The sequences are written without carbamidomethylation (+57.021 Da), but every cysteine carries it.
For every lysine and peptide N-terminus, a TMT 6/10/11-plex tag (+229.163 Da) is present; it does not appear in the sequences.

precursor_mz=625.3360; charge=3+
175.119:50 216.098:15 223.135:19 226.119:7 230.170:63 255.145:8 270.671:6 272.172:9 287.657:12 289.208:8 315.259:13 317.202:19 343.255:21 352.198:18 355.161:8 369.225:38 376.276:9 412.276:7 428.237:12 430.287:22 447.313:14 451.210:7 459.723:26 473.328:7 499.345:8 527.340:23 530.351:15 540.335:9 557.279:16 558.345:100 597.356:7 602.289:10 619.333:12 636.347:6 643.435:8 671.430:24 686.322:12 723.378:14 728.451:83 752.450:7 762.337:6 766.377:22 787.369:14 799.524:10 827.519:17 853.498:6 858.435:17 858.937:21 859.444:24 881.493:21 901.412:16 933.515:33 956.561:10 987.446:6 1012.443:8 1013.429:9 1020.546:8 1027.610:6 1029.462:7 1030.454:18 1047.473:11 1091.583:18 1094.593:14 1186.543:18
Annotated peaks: 175.119 (y1 +R) | 223.135 (y3++ +NR) | 287.657 (y4++ +E) | 459.723 (y7++ +NTE) | 1047.473 (y8 +E) | 602.289 (y10++ +GV) | 766.377 (y13++ +SQI) | 343.255 (b1 +L) | 430.287 (b2 +S) | 558.345 (b3 +Q) | 671.430 (b4 +I) | 728.451 (b5 +G) | 827.519 (b6 +V) | 956.561 (b7 +E) | 428.237 (y3-NH3) | 557.279 (y4-NH3) | 686.322 (y5-NH3) | 787.369 (y6-NH3) | 901.412 (y7-NH3) | 451.210 (y7-NH3++) | 1029.462 (y8-H2O) | 1030.454 (y8-NH3) | 1186.543 (y10-NH3) | 412.276 (b2-H2O) | 540.335 (b3-H2O) | 315.259 (a1) | 530.351 (a3) | 643.435 (a4) | 799.524 (a6) | 619.333 (prec-H2O+++) | 216.098 (internal SQ) | 230.170 (cleaved tag)
Putative IDs:
#1 LSQIGVENTEENRR (confident, 99%)
Backbone bonds with an ion: 10 of 13; From protein: Fructose-bisphosphate aldolase C (Aldoc, P09117); Measured neutral mass: 1872.986 Da; Order taken from the database: N8-E10, N12-R13

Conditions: The origin of the sample is Rattus norvegicus. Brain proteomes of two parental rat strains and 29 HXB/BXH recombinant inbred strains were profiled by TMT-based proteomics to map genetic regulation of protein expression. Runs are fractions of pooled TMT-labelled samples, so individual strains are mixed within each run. Experimental condition: material: whole brain. Proteins were proteolysed with trypsin. Peptides were fragmented with HCD and the spectra were recorded on Orbitrap Fusion.